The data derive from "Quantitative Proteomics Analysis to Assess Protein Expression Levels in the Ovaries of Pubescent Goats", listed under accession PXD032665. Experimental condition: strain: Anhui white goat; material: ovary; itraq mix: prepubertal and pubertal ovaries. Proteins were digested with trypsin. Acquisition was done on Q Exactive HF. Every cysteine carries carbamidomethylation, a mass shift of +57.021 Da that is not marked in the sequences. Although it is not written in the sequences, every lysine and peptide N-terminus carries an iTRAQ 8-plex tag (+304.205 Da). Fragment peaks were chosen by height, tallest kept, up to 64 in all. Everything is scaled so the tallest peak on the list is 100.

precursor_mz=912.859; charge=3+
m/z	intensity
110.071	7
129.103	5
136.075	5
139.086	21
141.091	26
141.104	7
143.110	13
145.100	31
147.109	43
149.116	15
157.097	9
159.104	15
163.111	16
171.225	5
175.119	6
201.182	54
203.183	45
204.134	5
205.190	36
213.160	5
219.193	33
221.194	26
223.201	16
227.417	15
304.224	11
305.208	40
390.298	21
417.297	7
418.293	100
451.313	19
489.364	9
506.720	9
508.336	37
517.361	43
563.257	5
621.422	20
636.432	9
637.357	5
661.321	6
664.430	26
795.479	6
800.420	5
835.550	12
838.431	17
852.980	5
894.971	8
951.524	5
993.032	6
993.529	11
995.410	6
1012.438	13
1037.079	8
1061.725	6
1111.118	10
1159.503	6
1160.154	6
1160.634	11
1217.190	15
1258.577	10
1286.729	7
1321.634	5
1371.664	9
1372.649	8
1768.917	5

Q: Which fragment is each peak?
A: 451.313 = y1 +K | 508.336 = y2 +G | 621.422 = y3 +I | 835.550 = y5 +TI | 1061.725 = y7 +LI | 795.479 = y11++ | 852.980 = y12++ +D | 1037.079 = y16++ | 1160.154 = y18++ +VF | 418.293 = b1 +I | 517.361 = b2 +V | 664.430 = b3 +F | 838.431 = b12++ | 894.971 = b13++ +L | 951.524 = b14++ +I | 993.032 = b15-H2O++ | 993.529 = b15-NH3++ | 390.298 = a1 | 489.364 = a2 | 636.432 = a3

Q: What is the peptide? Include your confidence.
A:
  IVFPAAEDREQDLITIIGK (prob. 0.99)

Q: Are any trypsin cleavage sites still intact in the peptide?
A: No cut occurred after R9, so the count is 1.

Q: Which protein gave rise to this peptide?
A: Vigilin (HDLBP, A0A452FND3), residues 761 to 779 (shared; other genes: 5).